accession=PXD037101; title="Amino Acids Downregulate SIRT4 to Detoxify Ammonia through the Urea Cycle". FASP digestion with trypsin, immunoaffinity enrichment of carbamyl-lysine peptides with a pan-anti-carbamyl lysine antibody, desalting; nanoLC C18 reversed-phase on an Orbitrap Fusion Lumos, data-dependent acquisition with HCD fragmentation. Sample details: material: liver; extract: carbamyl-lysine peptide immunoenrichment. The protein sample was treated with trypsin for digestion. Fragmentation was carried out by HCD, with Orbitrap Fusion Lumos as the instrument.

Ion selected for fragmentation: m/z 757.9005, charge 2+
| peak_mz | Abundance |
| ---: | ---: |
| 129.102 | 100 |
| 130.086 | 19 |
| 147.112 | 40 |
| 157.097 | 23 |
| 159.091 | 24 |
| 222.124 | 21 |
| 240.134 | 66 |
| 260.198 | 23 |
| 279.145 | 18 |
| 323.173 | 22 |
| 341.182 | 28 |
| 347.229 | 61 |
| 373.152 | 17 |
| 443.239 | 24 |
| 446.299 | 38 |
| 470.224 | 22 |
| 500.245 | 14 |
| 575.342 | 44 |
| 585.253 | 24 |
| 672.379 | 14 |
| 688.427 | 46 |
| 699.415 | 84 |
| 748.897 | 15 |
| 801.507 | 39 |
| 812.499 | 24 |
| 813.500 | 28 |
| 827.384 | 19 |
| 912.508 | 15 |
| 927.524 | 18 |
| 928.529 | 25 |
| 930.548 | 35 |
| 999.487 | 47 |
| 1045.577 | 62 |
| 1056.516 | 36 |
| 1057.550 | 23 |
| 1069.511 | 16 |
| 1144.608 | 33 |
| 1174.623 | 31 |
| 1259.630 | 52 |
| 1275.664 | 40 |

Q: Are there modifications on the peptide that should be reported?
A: Yes. On the peptide: cyclisation to pyroglutamate on the N-terminus.

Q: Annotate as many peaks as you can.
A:
  147.112 y1
  260.198 y2
  347.229 y3
  446.299 y4
  575.342 y5
  688.427 y6
  801.507 y7
  930.548 y8
  1045.577 y9
  1174.623 y10
  1275.664 y11
  240.134 b2
  341.182 b3
  470.224 b4
  585.253 b5
  827.384 b7
  1069.511 b9
  129.102 y1-H2O
  130.086 y1-NH3
  222.124 b2-H2O
  323.173 b3-H2O
  748.897 p-H2O++

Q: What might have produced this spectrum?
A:
#1 (-17.03)-QKTEDELLEVSLK | near certain, 99%

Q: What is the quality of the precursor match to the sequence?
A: That is an error of -0.7 ppm, since the calculated m/z is 757.9011.